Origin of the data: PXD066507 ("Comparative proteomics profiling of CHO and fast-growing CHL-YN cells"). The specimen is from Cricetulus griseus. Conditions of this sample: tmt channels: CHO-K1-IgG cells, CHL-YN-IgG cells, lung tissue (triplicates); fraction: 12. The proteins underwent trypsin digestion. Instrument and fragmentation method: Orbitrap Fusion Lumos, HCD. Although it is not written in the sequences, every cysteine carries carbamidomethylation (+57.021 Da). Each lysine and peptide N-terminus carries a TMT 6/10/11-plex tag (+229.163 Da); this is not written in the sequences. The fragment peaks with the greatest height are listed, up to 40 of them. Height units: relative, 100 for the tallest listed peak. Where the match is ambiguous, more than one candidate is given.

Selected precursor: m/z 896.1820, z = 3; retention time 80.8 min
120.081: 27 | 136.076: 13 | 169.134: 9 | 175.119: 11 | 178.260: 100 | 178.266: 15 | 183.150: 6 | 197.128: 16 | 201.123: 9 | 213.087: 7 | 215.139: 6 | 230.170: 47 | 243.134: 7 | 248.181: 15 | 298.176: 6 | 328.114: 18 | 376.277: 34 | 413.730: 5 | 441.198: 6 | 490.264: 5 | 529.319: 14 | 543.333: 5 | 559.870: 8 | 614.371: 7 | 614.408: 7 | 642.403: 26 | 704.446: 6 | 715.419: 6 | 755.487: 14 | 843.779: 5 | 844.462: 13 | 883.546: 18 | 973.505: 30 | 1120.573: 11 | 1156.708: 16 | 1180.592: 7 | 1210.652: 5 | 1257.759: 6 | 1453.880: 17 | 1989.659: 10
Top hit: AELATEEFLPVTPILEGFVILR
Probability correct: 0.99
Competing matches: none in contention
PTMs: only the fixed ones
Peak labels: 175.119 y(1), 704.446 y(6), 1156.708 y(10), 1257.759 y(11), 1453.880 y(13), 543.333 b(3), 614.371 b(4), 715.419 b(5), 844.462 b(6), 973.505 b(7), 1120.573 b(8), 298.176 internal PVT, 120.081 immonium F, 230.170 intact tag